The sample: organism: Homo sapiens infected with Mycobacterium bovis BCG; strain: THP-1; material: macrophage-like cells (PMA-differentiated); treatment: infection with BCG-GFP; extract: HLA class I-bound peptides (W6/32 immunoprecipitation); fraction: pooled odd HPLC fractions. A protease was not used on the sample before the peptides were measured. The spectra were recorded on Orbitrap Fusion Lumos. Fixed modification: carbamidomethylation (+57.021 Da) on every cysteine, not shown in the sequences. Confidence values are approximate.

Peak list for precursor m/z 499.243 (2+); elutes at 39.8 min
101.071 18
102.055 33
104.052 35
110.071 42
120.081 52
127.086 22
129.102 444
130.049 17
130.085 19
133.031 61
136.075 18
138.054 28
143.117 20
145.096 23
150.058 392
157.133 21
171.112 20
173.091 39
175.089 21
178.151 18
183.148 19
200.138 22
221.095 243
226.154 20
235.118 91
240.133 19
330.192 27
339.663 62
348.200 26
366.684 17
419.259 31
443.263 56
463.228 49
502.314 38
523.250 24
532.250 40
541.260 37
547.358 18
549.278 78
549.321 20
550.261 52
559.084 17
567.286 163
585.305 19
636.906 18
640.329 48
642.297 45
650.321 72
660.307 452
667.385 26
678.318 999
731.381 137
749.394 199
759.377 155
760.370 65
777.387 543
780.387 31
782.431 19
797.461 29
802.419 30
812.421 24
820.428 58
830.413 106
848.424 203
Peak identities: y1 +M at 150.06, y2 +A at 221.10, b2 +HP at 235.12, b3 +I at 348.20, b4 +D at 463.23, b5 +S at 550.26, b6 +Q at 678.32, b6 2+ at 339.66, b7 +V at 777.39, b8 +A at 848.42, b3-H2O at 330.19, b5-H2O at 532.25, b6-H2O at 660.31, b7-H2O at 759.38, b8-H2O at 830.41, a6 at 650.32, a7 at 749.39, a8 at 820.43, internal VA-CO at 143.12, internal VA at 171.11, internal PIDSQ at 541.26, internal PIDSQV at 640.33, imm Q at 101.07, imm M at 104.05, imm H at 110.07
ID: HPIDSQVAM
Probability correct: 0.99
Mods: none | Theoretical neutral mass: 996.4699 Da | Intensity explained: 69% | Backbone bonds with an ion: 7 of 8 | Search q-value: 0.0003 | Precursor neutral mass: 996.471 Da